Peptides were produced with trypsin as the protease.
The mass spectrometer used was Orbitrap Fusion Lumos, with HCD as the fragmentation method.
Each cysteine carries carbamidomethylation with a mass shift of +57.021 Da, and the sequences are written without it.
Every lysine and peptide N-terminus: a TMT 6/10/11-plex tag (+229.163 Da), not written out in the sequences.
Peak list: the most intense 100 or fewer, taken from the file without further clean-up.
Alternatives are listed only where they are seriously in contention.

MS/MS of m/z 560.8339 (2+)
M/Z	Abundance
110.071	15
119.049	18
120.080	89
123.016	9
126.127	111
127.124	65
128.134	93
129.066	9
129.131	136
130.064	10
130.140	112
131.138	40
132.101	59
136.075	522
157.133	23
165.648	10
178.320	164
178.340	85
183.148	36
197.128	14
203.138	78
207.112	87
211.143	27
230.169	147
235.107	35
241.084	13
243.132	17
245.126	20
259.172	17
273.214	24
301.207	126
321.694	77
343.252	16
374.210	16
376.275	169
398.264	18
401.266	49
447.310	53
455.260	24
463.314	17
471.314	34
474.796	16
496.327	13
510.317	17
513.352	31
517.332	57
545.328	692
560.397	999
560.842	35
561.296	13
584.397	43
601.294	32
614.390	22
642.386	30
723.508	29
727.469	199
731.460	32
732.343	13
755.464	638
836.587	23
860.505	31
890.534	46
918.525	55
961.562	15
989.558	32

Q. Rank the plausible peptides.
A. APFPLYAL (0.99)

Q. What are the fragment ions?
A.
ion	m/z
y1	132.101
y2	203.138
b1	301.207
b2	398.264
b3	545.328
b4	642.386
b5	755.464
b6	918.525
b7	989.558
a1	273.214
a3	517.332
a5	727.469
a6	890.534
internal-PL-CO	183.148
internal-YA-CO	207.112
internal-PL	211.143
internal-YA	235.107
internal-PF	245.126
internal-PLY	374.210
immonium F	120.080
immonium Y	136.075
whole tag	230.169
reporter ion	126.127
reporter ion	127.124
reporter ion	128.134
reporter ion	129.131
reporter ion	130.140
reporter ion	131.138

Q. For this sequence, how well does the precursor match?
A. Since the calculated m/z is 560.8338, the error works out to +0.1 ppm.